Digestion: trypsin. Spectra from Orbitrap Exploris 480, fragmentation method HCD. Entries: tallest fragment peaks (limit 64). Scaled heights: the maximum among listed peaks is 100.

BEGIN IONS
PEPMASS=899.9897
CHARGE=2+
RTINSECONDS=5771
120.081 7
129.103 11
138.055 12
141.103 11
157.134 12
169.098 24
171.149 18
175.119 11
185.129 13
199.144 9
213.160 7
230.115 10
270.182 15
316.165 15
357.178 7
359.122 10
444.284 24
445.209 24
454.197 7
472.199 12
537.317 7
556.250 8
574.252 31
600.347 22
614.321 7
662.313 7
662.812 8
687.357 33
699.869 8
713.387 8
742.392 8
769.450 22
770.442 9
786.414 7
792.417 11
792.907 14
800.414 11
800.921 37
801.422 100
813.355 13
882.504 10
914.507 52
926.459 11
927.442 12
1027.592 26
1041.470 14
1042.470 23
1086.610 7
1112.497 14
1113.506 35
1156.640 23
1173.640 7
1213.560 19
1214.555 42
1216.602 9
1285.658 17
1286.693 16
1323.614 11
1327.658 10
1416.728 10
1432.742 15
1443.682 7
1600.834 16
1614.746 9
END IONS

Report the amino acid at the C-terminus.
R (arginine).

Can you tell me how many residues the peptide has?
Residue count: 16.

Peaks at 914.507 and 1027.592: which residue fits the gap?
Between the peaks lies a gap of 113.085, matching leucine or isoleucine (L/I), for which the residue mass is 113.084.

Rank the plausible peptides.
1. VVPAFEEIINSPINTR - very strong

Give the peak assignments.
| m/z | ion |
|---|---|
| 120.081 | imm. F |
| 171.149 | a2 |
| 175.119 | y1 |
| 199.144 | b2 |
| 316.165 | internal PAF |
| 445.209 | internal PAFE |
| 574.252 | internal PAFEE |
| 600.347 | y5 |
| 800.921 | y14++ |
| 801.422 | y7 |
| 914.507 | y8 |
| 1027.592 | y9 |
| 1156.640 | y10 |
| 1432.742 | y12 |
| 1600.834 | y14 |
Likely co-fragmented peptide: IAGDDLTADIQEYMSR/2 at m/z 899.42, with b2 185.129, b4 357.178, y6 813.355, y8 1041.470, y10 1213.560